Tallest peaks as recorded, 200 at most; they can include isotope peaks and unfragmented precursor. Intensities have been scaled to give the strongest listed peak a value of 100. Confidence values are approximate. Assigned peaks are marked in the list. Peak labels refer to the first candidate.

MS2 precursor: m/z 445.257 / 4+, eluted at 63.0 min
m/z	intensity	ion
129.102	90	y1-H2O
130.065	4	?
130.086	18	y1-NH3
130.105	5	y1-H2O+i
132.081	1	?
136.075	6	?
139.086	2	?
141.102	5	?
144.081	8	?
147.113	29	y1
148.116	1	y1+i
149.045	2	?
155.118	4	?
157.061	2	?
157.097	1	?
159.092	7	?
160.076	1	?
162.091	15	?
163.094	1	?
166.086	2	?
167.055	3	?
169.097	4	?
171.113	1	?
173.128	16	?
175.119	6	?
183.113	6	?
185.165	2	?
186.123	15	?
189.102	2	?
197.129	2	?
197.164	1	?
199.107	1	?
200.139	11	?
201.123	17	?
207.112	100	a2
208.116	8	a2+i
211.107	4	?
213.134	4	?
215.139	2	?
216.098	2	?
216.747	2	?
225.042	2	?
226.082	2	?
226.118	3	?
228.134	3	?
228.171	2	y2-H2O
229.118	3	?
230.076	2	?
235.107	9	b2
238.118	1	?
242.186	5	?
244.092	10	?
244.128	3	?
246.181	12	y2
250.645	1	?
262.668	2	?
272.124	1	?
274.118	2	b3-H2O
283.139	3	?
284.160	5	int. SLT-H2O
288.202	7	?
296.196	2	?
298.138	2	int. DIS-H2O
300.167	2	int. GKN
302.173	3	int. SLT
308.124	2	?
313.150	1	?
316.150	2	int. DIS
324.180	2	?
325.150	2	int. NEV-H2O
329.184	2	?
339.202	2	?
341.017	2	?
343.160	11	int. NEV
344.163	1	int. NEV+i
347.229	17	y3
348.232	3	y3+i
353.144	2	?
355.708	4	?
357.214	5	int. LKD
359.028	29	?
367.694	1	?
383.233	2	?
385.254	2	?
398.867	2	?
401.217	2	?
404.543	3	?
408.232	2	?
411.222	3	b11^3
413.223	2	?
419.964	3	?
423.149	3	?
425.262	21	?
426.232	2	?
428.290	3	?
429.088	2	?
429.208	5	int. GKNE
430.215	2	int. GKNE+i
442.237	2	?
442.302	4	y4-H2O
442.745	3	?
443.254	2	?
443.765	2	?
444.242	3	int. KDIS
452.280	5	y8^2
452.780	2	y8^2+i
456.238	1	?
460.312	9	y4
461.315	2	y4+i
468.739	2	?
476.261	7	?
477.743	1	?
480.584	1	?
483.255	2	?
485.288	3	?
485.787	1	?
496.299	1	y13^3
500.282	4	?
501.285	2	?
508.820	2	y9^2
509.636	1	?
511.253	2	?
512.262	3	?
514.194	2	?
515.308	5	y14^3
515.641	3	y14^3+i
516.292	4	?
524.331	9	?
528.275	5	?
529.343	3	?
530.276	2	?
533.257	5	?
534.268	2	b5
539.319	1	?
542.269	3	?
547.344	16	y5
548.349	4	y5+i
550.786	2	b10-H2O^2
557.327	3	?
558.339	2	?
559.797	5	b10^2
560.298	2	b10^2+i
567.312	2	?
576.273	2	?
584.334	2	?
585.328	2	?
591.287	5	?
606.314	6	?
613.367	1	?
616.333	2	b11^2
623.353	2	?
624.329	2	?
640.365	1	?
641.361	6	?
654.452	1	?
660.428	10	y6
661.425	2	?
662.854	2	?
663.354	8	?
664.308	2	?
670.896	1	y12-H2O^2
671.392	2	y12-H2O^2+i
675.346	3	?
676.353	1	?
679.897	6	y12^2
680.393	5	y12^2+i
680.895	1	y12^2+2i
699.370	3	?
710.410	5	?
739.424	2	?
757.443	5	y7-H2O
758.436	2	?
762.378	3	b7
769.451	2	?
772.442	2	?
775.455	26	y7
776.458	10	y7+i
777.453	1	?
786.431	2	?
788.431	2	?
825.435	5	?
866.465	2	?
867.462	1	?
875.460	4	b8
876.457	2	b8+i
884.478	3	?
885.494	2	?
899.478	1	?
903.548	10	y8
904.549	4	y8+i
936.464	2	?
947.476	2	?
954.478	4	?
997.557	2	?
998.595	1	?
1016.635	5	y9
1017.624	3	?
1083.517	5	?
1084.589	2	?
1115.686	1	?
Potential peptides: {"SFGKNEVLKDISLTVK": "secure, 99%"}
Mods: none; Molecular formula: C80H136N20O25; Bond coverage: 13 of 15; Protein: Amino acid ABC transporter ATP-binding protein (IGS65_006615, A0AAX1K0U5); Species: Streptococcus mutans; Neutral mass: 1776.999 Da
Probably mixed in: NLNDLKEEDWVHIR [z=4] - y1 175.119, b2 228.134, y2 288.202, y3 425.262, y4 524.331, y5 710.410, y6 825.435, y7 954.478, y8 1083.517

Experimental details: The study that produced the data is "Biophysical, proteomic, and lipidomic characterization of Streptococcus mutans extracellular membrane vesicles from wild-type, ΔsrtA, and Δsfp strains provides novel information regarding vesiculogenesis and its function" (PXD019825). Species sampled: Streptococcus mutans serotype C. Sample details: material: cytoplasmic membrane; medium: Terleckyj defined medium; genotype: srtA deletion. Proteins were proteolysed with trypsin. MS used: Q Exactive HF.